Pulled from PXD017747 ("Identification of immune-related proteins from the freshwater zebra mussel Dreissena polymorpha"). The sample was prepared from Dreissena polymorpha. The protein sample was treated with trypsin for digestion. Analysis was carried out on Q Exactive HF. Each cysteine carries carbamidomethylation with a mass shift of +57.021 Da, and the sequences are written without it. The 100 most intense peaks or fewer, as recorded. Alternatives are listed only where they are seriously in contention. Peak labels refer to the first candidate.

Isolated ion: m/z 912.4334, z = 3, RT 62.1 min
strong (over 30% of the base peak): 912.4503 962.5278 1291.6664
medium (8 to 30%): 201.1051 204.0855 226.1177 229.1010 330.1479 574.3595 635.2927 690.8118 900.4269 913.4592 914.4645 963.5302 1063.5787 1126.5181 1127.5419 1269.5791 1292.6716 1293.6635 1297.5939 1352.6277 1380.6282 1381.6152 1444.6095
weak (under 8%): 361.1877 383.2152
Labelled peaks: int. PM-CO = 201.11, int. PGA = 226.12, int. PM = 229.10, int. PMT = 330.15, y5 = 574.36, b8 = 900.43, y9 = 962.53, y9 M+1 = 963.53, y10 = 1063.58, a11 = 1269.58, y12 = 1291.67, y12 M+1 = 1292.67, b11 = 1297.59, b12 = 1444.61
Top candidate: ENKGDRAEFSYM(ox)PMTPGAYSINIK [fairly high, 90%]
Mods: oxidation on M12
Molecular formula: C119H183N31O39S2
Calculated monoisotopic mass: 2734.2731 Da
Precursor mass error: +1.9 ppm
Intensity explained: 64%
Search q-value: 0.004
Neutral mass: 2734.278 Da
Order not shown by the fragments: E1-E8, F9-Y11, P13-M14, P16-Y19, S20-K24